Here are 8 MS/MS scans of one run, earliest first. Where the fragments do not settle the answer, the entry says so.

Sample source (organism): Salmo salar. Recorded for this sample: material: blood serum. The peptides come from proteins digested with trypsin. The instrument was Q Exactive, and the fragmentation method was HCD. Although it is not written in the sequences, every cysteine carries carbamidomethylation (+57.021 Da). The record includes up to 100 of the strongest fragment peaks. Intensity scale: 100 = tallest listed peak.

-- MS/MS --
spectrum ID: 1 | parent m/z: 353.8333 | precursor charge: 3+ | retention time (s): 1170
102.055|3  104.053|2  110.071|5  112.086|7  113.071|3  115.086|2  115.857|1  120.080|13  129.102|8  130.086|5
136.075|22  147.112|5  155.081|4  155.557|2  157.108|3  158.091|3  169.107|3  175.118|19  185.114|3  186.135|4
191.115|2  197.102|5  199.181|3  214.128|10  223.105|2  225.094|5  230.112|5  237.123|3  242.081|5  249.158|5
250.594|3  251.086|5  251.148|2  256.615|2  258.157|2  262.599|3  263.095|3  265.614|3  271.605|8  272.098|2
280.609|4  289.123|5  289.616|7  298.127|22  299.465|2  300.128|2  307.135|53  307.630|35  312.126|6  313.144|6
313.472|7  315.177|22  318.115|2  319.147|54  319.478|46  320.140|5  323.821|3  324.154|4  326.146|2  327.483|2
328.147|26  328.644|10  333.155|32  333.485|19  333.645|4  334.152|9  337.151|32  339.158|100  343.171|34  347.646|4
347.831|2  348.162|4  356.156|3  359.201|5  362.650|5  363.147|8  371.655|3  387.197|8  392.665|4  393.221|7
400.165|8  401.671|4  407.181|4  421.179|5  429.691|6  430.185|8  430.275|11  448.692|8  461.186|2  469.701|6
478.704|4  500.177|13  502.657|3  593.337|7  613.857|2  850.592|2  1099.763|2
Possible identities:
1. RTELEAFR with a calcium ion in place of two protons (+37.947 Da) (unlocalised), strong
Protein: Apolipoprotein A-I (APOA1, B5XBH3)
Protein positions: 151-158
Neutral mass: 1058.478 Da
Interpreted peaks:
175.118	y(1)
393.221	y(3)
280.609	y(4)^2
337.151	y(5)^2
401.671	y(6)^2
258.157	b(2)
387.197	b(3)
157.108	y(1)-H2O
158.091	y(1)-NH3
271.605	y(4)-H2O^2
272.098	y(4)-NH3^2
328.147	y(5)-H2O^2
392.665	y(6)-H2O^2
359.201	a(3)
347.831	precursor-H2O^3
102.055	Imm-E
112.086	Imm-R-NH3
120.080	Imm-F

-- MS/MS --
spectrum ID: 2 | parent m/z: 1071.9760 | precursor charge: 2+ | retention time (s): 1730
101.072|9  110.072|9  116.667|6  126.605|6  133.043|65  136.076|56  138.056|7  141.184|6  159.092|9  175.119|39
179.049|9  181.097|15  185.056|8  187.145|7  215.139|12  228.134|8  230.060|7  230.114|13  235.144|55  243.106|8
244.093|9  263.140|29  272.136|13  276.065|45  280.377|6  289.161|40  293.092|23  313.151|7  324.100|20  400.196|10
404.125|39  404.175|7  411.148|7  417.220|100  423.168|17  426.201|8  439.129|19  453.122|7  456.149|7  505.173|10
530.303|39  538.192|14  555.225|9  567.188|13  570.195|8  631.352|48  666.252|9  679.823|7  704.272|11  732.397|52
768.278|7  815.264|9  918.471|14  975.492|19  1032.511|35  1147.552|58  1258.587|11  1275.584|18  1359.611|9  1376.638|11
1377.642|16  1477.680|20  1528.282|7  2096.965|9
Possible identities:
1. VYCDQTTQN(deam)GGWTTIQNR, very strong
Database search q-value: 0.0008
Protein: Fibrinogen beta chain (LOC106590856, A0A1S3QC25)
Protein positions: 264-281
Neutral mass: 2141.937 Da
Interpreted peaks:
175.119	y(1)
289.161	y(2)
417.220	y(3)
530.303	y(4)
631.352	y(5)
732.397	y(6)
918.471	y(7)
975.492	y(8)
1032.511	y(9)
1147.552	y(10)
1275.584	y(11)
1376.638	y(12)
1477.680	y(13)
263.140	b(2)
423.168	b(3)
538.192	b(4)
666.252	b(5)
272.136	y(2)-NH3
400.196	y(3)-NH3
1258.587	y(11)-NH3
1359.611	y(12)-NH3
679.823	y(12)-H2O^2
235.144	a(2)
187.145	internal-TI-CO
215.139	internal-TI
230.114	internal-QT
243.106	internal-QN
244.093	internal-DQ
276.065	internal-CD
324.100	internal-YC
404.125	internal-CDQ
439.129	internal-YCD
505.173	internal-CDQT
567.188	internal-YCDQ
101.072	Imm-Q
133.043	Imm-C(cam)
136.076	Imm-Y
159.092	Imm-W
1377.642	y(12) isotope

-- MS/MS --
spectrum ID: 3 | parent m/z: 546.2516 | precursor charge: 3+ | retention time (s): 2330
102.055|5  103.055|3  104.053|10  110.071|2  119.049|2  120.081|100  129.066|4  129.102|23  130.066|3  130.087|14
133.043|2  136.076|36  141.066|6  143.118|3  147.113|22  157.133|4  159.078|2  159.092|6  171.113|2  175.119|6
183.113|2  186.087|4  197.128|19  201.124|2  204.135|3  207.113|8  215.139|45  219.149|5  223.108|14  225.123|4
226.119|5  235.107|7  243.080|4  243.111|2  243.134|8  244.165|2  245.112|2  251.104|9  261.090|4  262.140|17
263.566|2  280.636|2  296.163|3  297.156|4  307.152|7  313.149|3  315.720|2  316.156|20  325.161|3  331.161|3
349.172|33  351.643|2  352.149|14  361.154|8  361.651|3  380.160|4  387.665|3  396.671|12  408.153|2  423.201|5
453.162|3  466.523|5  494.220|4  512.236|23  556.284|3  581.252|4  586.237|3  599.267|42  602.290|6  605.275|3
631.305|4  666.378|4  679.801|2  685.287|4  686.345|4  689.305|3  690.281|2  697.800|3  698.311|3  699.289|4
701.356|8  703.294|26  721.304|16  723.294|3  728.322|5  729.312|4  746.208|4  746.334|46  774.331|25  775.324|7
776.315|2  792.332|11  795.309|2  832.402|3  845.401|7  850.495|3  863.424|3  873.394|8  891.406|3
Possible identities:
1. ELANGVDAVFSYSDK, carrying a sodium ion in place of a proton (+21.982 Da) at an undetermined site, strong
Protein: Hemopexin (hpxb, A0A1S3MVQ2)
Protein positions: 297-311
Neutral mass: 1635.733 Da
Interpreted peaks:
147.113	y(1)
262.140	y(2)
349.172	y(3)
512.236	y(4)
599.267	y(5)
746.334	y(6)
845.401	y(7)
423.201	y(7)^2
605.275	y(11)^2
243.134	b(2)
721.304	b(7)
891.406	b(9)
129.102	y(1)-H2O
130.087	y(1)-NH3
245.112	y(2)-NH3
331.161	y(3)-H2O
494.220	y(4)-H2O
581.252	y(5)-H2O
728.322	y(6)-H2O
729.312	y(6)-NH3
689.305	y(13)-NH3^2
225.123	b(2)-H2O
296.163	b(3)-H2O
703.294	b(7)-H2O
774.331	b(8)-H2O
775.324	b(8)-NH3
873.394	b(9)-H2O
102.055	a(1)
215.139	a(2)
863.424	a(9)
143.118	internal-AV-CO
171.113	internal-AV
186.087	internal-AN
207.113	internal-FS-CO
223.108	internal-SY-CO
235.107	internal-FS
243.111	internal-ANG
251.104	internal-SY
453.162	internal-SYSD
120.081	Imm-F
136.076	Imm-Y

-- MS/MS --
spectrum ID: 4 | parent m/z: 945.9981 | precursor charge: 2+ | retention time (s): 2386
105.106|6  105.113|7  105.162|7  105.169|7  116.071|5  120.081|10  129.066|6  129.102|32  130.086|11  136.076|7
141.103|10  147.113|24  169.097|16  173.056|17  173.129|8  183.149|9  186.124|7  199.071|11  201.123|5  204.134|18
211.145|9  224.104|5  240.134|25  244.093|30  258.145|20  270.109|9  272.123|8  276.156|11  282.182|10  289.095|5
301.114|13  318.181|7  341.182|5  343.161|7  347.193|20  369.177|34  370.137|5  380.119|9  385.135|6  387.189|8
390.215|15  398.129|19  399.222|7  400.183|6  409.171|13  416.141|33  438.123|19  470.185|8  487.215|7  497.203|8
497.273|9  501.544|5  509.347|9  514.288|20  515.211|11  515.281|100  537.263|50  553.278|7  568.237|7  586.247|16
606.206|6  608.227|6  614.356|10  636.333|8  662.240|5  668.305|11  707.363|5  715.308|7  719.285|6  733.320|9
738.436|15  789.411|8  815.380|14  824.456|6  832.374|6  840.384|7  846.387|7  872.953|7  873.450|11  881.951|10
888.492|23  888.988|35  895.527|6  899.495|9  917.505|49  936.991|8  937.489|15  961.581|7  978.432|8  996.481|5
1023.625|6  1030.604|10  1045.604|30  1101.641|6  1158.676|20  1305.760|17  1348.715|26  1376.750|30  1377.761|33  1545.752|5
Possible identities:
1. DGAGDVAFIKPLAVPAAEK with a sodium ion in place of a proton (+21.982 Da) (unlocalised), strong
Neutral mass: 1889.982 Da
Interpreted peaks:
147.113	y(1)
369.177	y(3)
537.263	y(5)
636.333	y(6)
707.363	y(7)
917.505	y(9)
1045.604	y(10)
1158.676	y(11)
1305.760	y(12)
738.436	y(14)^2
824.456	y(16)^2
888.492	y(18)^2
173.056	b(2)
244.093	b(3)
301.114	b(4)
416.141	b(5)
515.211	b(6)
586.247	b(7)
733.320	b(8)
846.387	b(9)
872.953	b(18)^2
129.102	y(1)-H2O
130.086	y(1)-NH3
899.495	y(9)-H2O
398.129	b(5)-H2O
497.203	b(6)-H2O
568.237	b(7)-H2O
715.308	b(8)-H2O
487.215	a(6)
936.991	precursor-H2O^2
937.489	precursor-NH3^2
240.134	internal-PAA
272.123	internal-GDV
282.182	internal-PLA
318.181	internal-VAF
343.161	internal-AGDV
120.081	Imm-F
873.450	b(18)^2 isotope
888.988	y(18)^2 isotope

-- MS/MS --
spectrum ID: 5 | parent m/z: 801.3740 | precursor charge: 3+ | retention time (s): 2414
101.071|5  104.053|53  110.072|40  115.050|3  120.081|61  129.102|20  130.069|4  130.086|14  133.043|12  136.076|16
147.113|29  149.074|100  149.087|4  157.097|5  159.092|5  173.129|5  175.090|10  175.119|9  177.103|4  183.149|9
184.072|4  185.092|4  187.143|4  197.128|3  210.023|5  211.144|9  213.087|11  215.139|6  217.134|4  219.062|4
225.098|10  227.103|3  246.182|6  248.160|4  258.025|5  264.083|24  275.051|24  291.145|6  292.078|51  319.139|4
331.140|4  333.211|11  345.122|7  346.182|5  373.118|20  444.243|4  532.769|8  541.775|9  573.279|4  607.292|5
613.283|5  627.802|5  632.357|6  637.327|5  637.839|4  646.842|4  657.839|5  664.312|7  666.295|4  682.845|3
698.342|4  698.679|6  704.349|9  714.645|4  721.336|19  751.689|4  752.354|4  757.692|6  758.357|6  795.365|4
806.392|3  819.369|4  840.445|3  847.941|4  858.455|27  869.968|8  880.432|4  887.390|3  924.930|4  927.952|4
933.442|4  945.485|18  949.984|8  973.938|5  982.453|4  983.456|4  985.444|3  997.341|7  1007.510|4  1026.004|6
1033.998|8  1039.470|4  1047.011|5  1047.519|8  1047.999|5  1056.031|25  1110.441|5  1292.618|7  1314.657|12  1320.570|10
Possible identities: no peptide assigned
Neutral mass: 2401.100 Da

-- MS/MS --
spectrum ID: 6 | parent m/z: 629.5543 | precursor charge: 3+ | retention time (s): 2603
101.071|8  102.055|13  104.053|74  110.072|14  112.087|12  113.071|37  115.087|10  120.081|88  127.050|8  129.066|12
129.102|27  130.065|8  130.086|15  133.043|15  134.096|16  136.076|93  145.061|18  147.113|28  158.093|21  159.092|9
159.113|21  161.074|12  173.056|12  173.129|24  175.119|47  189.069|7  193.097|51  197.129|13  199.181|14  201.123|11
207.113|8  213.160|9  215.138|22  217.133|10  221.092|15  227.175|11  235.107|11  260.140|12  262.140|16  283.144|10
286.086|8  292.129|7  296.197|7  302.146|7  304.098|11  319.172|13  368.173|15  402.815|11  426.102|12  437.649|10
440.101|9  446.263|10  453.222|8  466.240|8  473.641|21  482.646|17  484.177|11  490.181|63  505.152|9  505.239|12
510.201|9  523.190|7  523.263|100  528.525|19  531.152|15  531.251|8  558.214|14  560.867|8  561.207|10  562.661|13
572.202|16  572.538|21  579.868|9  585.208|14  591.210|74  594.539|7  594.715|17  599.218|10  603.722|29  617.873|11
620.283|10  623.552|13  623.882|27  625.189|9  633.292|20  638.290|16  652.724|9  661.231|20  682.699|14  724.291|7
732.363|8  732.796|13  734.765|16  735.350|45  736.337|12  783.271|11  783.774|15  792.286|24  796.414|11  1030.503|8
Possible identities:
1. DGMDFDCLCPDGFSGR plus a calcium ion in place of two protons (+37.947 Da), site not determined, strong
Protein: trypsin (habp2, A0A1S3N3C0)
Protein positions: 174-189
Neutral mass: 1885.641 Da
Interpreted peaks:
175.119	y(1)
319.172	y(3)
466.240	y(4)
523.263	y(5)
262.140	y(5)^2
638.290	y(6)
735.350	y(7)
368.173	y(7)^2
661.231	y(11)^2
734.765	y(12)^2
792.286	y(13)^2
528.525	y(13)^3
572.202	y(14)^3
591.210	y(15)^3
173.056	b(2)
304.098	b(3)
158.093	y(1)-NH3
302.146	y(3)-NH3
620.283	y(6)-H2O
652.724	y(11)-NH3^2
783.271	y(13)-H2O^2
783.774	y(13)-NH3^2
286.086	b(3)-H2O
145.061	a(2)
623.552	precursor-H2O^3
623.882	precursor-NH3^3
292.129	internal-GFS
104.053	Imm-M
112.087	Imm-R-NH3
120.081	Imm-F
133.043	Imm-C(cam)
572.538	y(14)^3 isotope

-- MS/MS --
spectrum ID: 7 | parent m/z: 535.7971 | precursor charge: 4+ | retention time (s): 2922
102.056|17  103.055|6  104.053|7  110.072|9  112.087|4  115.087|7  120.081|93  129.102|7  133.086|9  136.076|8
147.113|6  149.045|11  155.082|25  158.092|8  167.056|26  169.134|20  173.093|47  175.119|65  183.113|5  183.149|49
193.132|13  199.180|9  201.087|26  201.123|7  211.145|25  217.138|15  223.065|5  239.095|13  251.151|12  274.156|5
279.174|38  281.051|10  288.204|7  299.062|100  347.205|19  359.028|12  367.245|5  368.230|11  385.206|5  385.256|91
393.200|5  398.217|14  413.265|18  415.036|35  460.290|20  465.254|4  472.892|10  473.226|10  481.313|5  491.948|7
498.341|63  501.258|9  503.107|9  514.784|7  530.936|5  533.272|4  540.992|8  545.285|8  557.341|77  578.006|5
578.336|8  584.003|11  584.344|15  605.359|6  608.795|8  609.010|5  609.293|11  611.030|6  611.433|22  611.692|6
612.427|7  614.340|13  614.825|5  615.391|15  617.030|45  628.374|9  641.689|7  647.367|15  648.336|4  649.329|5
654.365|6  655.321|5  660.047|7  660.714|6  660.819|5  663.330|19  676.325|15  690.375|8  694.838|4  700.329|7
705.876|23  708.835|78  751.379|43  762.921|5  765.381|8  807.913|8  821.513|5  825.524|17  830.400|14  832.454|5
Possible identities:
1. AEVELCRPLVPNIIIPIR with a potassium ion in place of a proton (+37.956 Da); the site is not settled, strong
Protein: Alpha-2-macroglobulin (LOC106580921, A0A1S3NRT6)
Protein positions: 261-278
Neutral mass: 2139.159 Da
Interpreted peaks:
175.119	y(1)
288.204	y(2)
385.256	y(3)
193.132	y(3)^2
498.341	y(4)
611.433	y(5)
614.340	y(15)^3
647.367	y(16)^3
690.375	y(17)^3
201.087	b(2)
708.835	b(12)^2
765.381	b(13)^2
158.092	y(1)-NH3
367.245	y(3)-H2O
368.230	y(3)-NH3
481.313	y(4)-NH3
821.513	y(7)-NH3
700.329	b(12)-NH3^2
173.093	a(2)
102.056	Imm-E
112.087	Imm-R-NH3

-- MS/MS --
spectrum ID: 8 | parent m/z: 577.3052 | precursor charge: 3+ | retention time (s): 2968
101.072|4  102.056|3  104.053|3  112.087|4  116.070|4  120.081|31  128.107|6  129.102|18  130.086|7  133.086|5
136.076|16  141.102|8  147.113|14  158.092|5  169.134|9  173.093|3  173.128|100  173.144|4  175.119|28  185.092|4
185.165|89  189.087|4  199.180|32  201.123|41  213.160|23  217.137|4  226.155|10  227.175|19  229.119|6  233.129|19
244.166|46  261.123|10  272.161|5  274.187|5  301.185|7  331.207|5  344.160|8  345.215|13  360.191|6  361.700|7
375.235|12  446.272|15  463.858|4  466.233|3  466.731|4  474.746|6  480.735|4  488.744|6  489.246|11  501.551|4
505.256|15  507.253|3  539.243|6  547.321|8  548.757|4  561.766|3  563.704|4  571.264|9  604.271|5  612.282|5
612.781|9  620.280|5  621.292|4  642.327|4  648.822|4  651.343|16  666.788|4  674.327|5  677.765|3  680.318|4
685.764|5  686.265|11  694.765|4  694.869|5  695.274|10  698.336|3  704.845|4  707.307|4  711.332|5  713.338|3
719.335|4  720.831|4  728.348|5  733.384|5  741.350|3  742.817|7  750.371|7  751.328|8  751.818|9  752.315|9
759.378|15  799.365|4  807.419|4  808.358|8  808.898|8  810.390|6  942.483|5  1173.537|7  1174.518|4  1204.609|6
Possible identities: none found
Neutral mass: 1728.894 Da